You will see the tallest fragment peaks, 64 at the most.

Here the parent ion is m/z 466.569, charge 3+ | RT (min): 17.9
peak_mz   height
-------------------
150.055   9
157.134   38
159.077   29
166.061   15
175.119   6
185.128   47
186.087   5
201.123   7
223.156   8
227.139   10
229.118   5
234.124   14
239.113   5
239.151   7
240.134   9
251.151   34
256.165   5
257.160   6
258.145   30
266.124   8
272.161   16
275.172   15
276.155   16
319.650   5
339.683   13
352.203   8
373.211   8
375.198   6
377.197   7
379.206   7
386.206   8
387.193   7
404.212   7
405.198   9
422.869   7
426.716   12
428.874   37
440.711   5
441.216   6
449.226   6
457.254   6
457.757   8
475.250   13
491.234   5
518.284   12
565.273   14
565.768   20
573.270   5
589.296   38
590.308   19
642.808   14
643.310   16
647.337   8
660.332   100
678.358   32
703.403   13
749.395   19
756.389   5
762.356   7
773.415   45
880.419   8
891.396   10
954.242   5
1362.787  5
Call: LHQKEDEIEEK, confident
Elemental formula: C59H96N16O23; Calculated mass: 1396.6834 Da; Backbone bonds with an ion: 8 of 10; Taxon: Aquifex aeolicus; Precursor neutral mass: 1396.685 Da; Order taken from the database: D6-E7, E10-K11
Fragment ions:
a(2): 223.156
b(2): 251.151
y(2)-18: 258.145
y(2): 276.155
b(3): 379.206
internal-QKE: 386.206
y(3)-18: 387.193
y(3): 405.198
y(10)^3: 428.874
b(7)^2: 440.711
y(4): 518.284
y(9)-18^2: 565.273
y(9)-17^2: 565.768
y(10)^2: 642.808
y(10)^2 M+1: 643.310
y(6): 762.356
b(7): 880.419
y(7): 891.396

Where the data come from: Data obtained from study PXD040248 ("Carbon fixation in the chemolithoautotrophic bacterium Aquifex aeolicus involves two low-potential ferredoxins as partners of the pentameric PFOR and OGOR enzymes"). Organism(s): Aquifex aeolicus. For digestion, trypsin was used. Note that the data were acquired on Q Exactive with HCD fragmentation.